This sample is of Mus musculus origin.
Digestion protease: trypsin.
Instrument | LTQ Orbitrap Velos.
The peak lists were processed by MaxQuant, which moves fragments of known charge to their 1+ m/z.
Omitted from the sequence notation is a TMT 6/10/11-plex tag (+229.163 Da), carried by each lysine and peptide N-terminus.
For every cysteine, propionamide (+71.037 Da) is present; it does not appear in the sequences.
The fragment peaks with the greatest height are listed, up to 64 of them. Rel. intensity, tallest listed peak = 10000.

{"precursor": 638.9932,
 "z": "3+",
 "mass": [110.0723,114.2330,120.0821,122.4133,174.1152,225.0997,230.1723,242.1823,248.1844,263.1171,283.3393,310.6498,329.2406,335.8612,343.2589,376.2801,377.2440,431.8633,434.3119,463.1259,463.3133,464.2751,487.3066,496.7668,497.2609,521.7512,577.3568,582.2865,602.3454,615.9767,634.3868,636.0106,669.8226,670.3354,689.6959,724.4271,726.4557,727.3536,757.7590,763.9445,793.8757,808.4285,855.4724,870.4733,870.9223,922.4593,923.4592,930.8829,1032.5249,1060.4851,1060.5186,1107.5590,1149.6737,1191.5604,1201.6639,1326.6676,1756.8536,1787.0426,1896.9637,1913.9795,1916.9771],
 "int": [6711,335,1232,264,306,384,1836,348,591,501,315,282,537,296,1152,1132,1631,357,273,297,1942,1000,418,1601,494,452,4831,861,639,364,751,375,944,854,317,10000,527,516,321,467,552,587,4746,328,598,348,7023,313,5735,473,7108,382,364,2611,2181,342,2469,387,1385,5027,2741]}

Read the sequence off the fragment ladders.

For the precursor at m/z 638.9932 in charge state 3+, the neutral mass is 1913.958 Da.

y fragments, read from the C-terminus, starting with one water and one proton (19.018):
y1 376.2801: +357.2623 = K(+229.16)
y2 463.3133: +87.0332 = S
y3 577.3568: +114.0435 = N
y4 724.4271: +147.0703 = F
y5 855.4724: +131.0453 = M
y7 1107.5590: +252.0866 = a gap (could be D + H, in either order)
From the final y ion to the full peptide (MH+): 807.41 = a gap, left open

Reading the b ions from the N-terminus, with a proton (1.007) as the start:
b1 329.2406: +328.2333 = V with the terminal +229.16
b? 634.3868: +305.1462 = a gap, left open
b? 808.4285: +174.0417 = C(+71.04)
b? 923.4592: +115.0307 = D
b? 1060.5186: +137.0594 = H
b? 1191.5604: +131.0418 = M

Combined: V(305.1462 Da)CDHMFNSK. These steps give only the mass of each gap.

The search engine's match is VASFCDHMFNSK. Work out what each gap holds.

- ASF: calculated 305.138, observed 305.1462
Total: 1913.953 Da calculated, 1913.958 Da from the precursor.

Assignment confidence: 99%
Fragment assignments: 110.0723: immonium H, 120.0821: immonium F, 230.1723: intact tag, 329.2406: b1, 376.2801: y1, 463.3133: y2, 496.7668: y6^2, 577.3568: y3, 634.3868: b4, 669.8226: b9^2, 724.4271: y4, 793.8757: y11^2, 808.4285: b5, 855.4724: y5, 923.4592: b6, 1032.5249: a7, 1060.5186: b7, 1107.5590: y7, 1191.5604: b8